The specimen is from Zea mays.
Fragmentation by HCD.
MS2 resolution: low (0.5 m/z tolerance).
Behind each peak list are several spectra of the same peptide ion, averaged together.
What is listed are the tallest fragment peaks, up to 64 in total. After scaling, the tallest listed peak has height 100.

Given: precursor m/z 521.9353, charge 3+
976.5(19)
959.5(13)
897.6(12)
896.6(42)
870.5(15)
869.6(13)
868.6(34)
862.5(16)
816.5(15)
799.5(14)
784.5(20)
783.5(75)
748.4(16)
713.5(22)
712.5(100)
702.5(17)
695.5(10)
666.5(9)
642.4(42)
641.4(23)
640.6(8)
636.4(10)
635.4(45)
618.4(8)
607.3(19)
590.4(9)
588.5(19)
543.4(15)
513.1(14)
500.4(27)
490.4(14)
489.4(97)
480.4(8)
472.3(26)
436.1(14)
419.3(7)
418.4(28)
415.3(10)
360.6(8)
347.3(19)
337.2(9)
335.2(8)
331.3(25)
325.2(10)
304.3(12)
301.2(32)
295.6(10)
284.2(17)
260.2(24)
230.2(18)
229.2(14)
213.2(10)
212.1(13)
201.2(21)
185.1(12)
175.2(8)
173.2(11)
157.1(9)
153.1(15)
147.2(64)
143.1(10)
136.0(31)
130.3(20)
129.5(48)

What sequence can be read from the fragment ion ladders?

The 3+ precursor at m/z 521.9353 corresponds to a neutral mass of 1562.784 Da.

y series read C-terminus first; origin at water plus a proton (19.018):
y1 147.2: +128.2 = K/Q
y2 260.2: +113.0 = L/I
y3 347.3: +87.1 = S
y4 418.4: +71.1 = A
y5 489.4: +71.0 = A
y6 588.5: +99.1 = V
y7 702.5: +114.0 = N
y8 816.5: +114.0 = N
The whole peptide (MH+) lies 747.3 above the last y ion, matching residues not identified by this step

Reading from the N-terminal end, the b series starts at a proton (1.007):
b2 301.2: +300.2 = perhaps H + Y, or N + W (order unknown)
b3 415.3: +114.1 = N
b5 635.4: +220.1 = perhaps G + Y (order unknown)
b6 748.4: +113.0 = L/I
b7 862.5: +114.1 = N
b8 976.5: +114.0 = N

Reading, N- to C-terminus: <gap 300.2>N<gap 220.1>LNNVAASL(K/Q) (unresolved stretches are given as masses). Mass does not tell L from I, so L stands for either.

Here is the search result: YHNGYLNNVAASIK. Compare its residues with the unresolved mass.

300.2 Da is YH, whose residues add up to 300.122.
220.1 Da is GY, whose residues add up to 220.085.
Peptide mass: 1562.784 Da (calculated).

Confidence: very high
Peak identities:
ion	m/z
imm Y	136.0
y1	147.2
y2	260.2
b2	301.2
y3	347.3
b3	415.3
y4	418.4
y4+i	419.3
b4 or y5-NH3	472.3
y5	489.4
y5+i	490.4
y6	588.5
a5	607.3
b5-NH3	618.4
b5	635.4
b5+i	636.4
y7	702.5
b6	748.4
y8-NH3	799.5
y8	816.5
b7	862.5
b8	976.5